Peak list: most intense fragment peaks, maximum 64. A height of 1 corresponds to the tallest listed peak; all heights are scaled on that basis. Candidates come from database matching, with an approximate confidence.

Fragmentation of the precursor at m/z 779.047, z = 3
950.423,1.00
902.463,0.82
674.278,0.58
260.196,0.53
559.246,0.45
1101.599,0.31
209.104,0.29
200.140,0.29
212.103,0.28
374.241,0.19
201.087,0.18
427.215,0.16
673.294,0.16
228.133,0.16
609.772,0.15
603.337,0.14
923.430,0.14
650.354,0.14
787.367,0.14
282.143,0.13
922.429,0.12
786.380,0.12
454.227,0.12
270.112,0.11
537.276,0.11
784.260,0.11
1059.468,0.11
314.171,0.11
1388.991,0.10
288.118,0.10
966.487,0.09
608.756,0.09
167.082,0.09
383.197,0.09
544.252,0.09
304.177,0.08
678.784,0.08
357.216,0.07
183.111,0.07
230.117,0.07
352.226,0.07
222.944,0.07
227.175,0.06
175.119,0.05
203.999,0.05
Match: TREGN(+0.98)DLYHEM(+15.99)IESGVINLK
Est. probability: 0.85
Theoretical neutral mass: 2334.1162 Da | Matched intensity: 49% | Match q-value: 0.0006 | Protein's organism: Mus musculus
Fragment matches: internal-IN-CO 200.140, internal-IN 228.133, y2 260.196, y3-NH3 357.216, y3 374.241, b9++ 544.252, b5 559.246, b10++ 608.756, b6 674.278, b7 787.367, a8 922.429, a8 isotope 923.430, b8 950.423, y10-H2O 1101.599

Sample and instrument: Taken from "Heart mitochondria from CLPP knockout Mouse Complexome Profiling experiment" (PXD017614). The sample was sourced from Mus musculus. Sample details: material: heart mitochondria; extract: digitonin, BN-PAGE gel slices. The protease here was trypsin. Spectra from Q Exactive. Fragment m/z values are singly charged equivalents where a charge could be assigned, and as recorded otherwise.